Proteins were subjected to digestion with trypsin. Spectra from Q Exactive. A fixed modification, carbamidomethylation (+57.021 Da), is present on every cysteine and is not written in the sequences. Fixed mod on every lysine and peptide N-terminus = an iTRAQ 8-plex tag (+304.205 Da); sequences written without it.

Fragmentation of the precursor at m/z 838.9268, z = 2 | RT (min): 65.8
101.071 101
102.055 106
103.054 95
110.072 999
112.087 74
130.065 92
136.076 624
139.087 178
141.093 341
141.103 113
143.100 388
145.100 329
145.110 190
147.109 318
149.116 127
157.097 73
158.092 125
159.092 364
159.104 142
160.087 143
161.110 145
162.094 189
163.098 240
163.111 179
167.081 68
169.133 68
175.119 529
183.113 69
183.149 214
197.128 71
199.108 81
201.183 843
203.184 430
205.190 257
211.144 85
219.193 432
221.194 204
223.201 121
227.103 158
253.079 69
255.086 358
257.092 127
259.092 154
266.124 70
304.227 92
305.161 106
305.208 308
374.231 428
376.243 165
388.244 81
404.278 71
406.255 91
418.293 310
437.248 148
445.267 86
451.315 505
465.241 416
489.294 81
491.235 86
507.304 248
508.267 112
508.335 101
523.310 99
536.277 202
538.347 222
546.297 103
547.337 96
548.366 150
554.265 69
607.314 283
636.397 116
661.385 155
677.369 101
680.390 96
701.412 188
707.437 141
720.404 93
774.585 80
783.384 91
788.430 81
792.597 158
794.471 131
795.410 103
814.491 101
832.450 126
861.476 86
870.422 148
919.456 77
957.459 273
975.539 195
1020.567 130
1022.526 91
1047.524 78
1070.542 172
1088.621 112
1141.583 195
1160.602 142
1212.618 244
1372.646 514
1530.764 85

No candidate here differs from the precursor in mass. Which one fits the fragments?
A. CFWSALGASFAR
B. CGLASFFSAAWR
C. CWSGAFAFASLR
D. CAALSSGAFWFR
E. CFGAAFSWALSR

D.

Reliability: confident
Peak annotations: y(1) = 175.119, y(3) = 508.267, y(6) = 783.384, y(7) = 870.422, y(8) = 957.459, y(9) = 1070.542, y(10) = 1141.583, y(11) = 1212.618, b(1) = 465.241, b(2) = 536.277, b(3) = 607.314, b(4) = 720.404, b(8) = 1022.526, y(1)-NH3 = 158.092, y(2)-NH3 = 305.161, y(3)-NH3 = 491.235, a(1) = 437.248, imm(R-NH3) = 112.087, imm(W) = 159.092